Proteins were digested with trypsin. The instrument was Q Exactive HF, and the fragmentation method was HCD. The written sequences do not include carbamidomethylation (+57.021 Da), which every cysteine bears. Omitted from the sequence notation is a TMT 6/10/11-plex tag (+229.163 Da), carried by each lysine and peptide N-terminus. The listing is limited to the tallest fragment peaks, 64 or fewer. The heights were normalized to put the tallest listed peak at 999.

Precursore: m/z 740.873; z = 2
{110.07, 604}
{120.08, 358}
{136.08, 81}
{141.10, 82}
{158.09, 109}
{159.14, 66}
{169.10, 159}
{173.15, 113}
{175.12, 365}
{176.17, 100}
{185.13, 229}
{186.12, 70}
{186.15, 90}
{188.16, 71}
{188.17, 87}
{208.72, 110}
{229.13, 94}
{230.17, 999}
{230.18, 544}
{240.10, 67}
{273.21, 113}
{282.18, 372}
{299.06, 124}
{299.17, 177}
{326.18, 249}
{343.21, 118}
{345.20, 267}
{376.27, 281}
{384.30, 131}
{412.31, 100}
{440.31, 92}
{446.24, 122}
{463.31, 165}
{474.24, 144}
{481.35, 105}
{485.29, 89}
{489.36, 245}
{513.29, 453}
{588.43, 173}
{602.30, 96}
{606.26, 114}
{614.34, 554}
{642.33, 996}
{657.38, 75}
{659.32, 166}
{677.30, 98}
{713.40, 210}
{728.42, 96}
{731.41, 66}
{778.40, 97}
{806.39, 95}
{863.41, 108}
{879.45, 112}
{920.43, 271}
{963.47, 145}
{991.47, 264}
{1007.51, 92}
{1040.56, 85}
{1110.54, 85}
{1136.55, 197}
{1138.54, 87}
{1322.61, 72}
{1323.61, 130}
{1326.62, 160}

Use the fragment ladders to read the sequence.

The precursor sits at m/z 740.873 with charge 2+, so the neutral mass is 1479.731 Da.

In the y series, reading runs from the C-terminus and begins at water plus a proton (19.018):
y1 175.12: +156.10 = R
y3 343.21: +168.09 = tentatively A + P, order unknown
y 879.45: +536.24 = a stretch of undetermined residues
y 1007.51: +128.06 = Q
y 1136.55: +129.04 = E
The last y ion falls 344.19 short of MH+, which corresponds to D with the terminal +229.16

Reading the b ions from the N-terminus, with a proton (1.007) as the start:
b1 345.20: +344.19 = D with the terminal +229.16
b2 474.24: +129.04 = E
b3 602.30: +128.06 = Q
b4 659.32: +57.02 = G
b5 806.39: +147.07 = F
b6 863.41: +57.02 = G
b7 920.43: +57.02 = G
b8 991.47: +71.04 = A
b9 1138.54: +147.07 = F
Step from the final b ion to the whole peptide (MH+ - H2O): 324.19 = a stretch of undetermined residues

Combined: DEQGFGGAF<gap 168.09>R. These steps give only the mass of each gap.

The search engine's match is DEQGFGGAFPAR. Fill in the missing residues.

168.09 Da is PA, whose residues add up to 168.090.
Whole peptide: calculated 1479.731 Da, measured 1479.731.

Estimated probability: 99%
Explained peaks: 120.08 [imm F] | 158.09 [y1-NH3] | 175.12 [y1] | 229.13 [y2-NH3] | 230.17 [tag ion] | 326.18 [y3-NH3] | 343.21 [y3] | 345.20 [b1] | 446.24 [a2] | 474.24 [b2] | 602.30 [b3] | 659.32 [b4] | 778.40 [a5] | 806.39 [b5] | 863.41 [b6] | 879.45 [y9] | 920.43 [b7] | 963.47 [a8] | 991.47 [b8] | 1007.51 [y10] | 1110.54 [a9] | 1136.55 [y11] | 1138.54 [b9]